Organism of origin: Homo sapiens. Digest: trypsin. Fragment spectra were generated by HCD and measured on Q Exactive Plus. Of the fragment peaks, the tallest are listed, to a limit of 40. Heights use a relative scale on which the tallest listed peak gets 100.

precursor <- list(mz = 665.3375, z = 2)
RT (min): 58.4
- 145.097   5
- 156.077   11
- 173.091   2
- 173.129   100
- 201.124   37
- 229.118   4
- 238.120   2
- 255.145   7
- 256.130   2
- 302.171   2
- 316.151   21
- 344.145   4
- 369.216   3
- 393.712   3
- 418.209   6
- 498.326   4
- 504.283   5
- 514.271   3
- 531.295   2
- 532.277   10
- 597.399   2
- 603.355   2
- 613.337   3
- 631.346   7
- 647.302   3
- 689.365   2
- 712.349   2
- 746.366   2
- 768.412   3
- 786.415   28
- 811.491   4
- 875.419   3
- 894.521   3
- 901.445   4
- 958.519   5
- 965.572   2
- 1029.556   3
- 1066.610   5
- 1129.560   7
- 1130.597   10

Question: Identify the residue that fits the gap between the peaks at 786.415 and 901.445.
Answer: The interval measures 115.030 and matches aspartate (D), residue mass 115.027.

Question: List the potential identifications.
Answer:
1) TVDLDPGTLYVH - 99%

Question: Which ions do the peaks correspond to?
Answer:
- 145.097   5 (?)
- 156.077   11 (y1)
- 173.091   2 (?)
- 173.129   100 (a2)
- 201.124   37 (b2)
- 229.118   4 (int DL)
- 238.120   2 (int PGT-H2O)
- 255.145   7 (y2)
- 256.130   2 (int PGT)
- 302.171   2 (?)
- 316.151   21 (b3)
- 344.145   4 (int DLD)
- 369.216   3 (int PGTL)
- 393.712   3 (y7++)
- 418.209   6 (y3)
- 498.326   4 (?)
- 504.283   5 (?)
- 514.271   3 (?)
- 531.295   2 (y4)
- 532.277   10 (int PGTLY)
- 597.399   2 (?)
- 603.355   2 (?)
- 613.337   3 (?)
- 631.346   7 (int PGTLYV)
- 647.302   3 (?)
- 689.365   2 (y6)
- 712.349   2 (?)
- 746.366   2 (?)
- 768.412   3 (y7-H2O)
- 786.415   28 (y7)
- 811.491   4 (?)
- 875.419   3 (?)
- 894.521   3 (?)
- 901.445   4 (y8)
- 958.519   5 (?)
- 965.572   2 (?)
- 1029.556   3 (?)
- 1066.610   5 (?)
- 1129.560   7 (y10)
- 1130.597   10 (?)

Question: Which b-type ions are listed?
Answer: b2 and b3.

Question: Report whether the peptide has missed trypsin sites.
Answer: The peptide contains none.

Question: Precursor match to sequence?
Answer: Theory gives m/z 665.3379; the error is then -0.6 ppm.